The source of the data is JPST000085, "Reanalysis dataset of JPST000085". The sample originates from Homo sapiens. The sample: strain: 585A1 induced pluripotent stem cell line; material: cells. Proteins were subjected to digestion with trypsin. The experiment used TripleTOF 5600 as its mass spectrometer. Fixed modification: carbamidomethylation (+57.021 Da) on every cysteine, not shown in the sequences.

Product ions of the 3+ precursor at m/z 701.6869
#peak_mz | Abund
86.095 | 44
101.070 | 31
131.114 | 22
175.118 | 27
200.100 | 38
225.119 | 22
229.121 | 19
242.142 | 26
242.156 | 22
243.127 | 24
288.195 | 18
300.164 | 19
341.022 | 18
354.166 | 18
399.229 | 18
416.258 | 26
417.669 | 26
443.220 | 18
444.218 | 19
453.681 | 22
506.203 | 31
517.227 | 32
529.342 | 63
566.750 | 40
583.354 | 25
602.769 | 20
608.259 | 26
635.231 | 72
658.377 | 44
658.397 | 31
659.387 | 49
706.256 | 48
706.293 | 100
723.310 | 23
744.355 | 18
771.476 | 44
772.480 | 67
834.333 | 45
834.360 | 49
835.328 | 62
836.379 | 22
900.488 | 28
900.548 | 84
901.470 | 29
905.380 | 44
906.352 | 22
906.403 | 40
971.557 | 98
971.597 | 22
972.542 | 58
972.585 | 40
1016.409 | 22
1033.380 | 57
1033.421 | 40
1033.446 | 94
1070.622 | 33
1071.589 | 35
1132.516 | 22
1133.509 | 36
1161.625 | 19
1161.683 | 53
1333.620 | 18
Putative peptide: (-17.03)-QEQHEAQAQVAELELQLR
Chance of being right: 99%
Mods: cyclisation to pyroglutamate on the N-terminus; Formula: C89H143N27O32; Monoisotopic mass: 2102.0392 Da; Intensity explained: 35%; Bond coverage: 11 of 17; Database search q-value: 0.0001; Organism: Homo sapiens; Residues the ladder does not order: Q1-H4, A6-Q7, A11-E12, Q16-L17
Fragment ions:
ion	m/z
imm(L/I)	86.095
imm(Q)	101.070
y1	175.118
y3-NH3	399.229
y3	416.258
b7^2	417.669
b4	506.203
b9^2	517.227
y4	529.342
b10^2	566.750
b5	635.231
y5	658.397
y6	771.476
b7	834.333
b8	905.380
y8	971.557
b9-NH3	1016.409
b9	1033.421
y9	1070.622
b10	1132.516